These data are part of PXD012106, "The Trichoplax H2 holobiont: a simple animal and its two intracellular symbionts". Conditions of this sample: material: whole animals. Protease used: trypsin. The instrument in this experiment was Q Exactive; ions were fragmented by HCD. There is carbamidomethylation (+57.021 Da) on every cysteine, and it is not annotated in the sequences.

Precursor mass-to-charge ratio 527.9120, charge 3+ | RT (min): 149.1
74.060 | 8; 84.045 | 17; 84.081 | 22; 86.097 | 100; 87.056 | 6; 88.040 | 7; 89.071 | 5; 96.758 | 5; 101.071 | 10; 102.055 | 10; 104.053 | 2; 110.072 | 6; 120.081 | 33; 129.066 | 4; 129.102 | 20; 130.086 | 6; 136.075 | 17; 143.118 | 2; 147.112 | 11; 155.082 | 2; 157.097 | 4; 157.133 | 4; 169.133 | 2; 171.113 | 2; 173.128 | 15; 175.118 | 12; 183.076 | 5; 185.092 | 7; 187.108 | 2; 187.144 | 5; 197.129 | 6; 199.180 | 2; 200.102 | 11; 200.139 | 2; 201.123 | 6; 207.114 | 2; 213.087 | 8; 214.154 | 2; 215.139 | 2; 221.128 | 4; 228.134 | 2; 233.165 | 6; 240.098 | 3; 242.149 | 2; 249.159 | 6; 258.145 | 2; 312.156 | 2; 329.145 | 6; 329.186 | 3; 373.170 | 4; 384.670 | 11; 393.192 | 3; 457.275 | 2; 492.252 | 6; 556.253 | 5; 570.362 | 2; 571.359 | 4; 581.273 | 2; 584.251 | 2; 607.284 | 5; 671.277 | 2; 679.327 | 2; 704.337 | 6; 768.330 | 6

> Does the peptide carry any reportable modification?
Yes, oxidation on M13.

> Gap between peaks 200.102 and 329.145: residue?
Gap of 129.043 observed, consistent with residue mass 129.043 for glutamate (E).

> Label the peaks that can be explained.
175.118 is y1; 393.192 is y3; 556.253 is y4; 671.277 is y5; 768.330 is y6; 384.670 is y6++; 200.102 is b2; 329.145 is b3; 492.252 is y4-CH4SO; 607.284 is y5-CH4SO; 704.337 is y6-CH4SO; 183.076 is b2-NH3; 258.145 is int(ISG); 373.170 is int(SGLD); 84.045 is immonium E-H2O; 86.097 is immonium L/I; 88.040 is immonium D; 101.071 is immonium Q; 102.055 is immonium E; 104.053 is immonium M; 136.075 is immonium Y

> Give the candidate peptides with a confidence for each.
{"AQEISGLDPDYAM(+15.99)R": "secure"}

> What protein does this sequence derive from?
Catalase (TRIADDRAFT_63434, B3SC13, Trichoplax adhaerens), residues 248 to 261.

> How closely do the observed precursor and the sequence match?
Against the calculated m/z of 527.9120, the error is +0.1 ppm.

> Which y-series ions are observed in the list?
y1, y3, y4, y5 and y6.

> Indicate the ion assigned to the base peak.
m/z 86.097, ion immonium L/I, the immonium ion of leucine or isoleucine.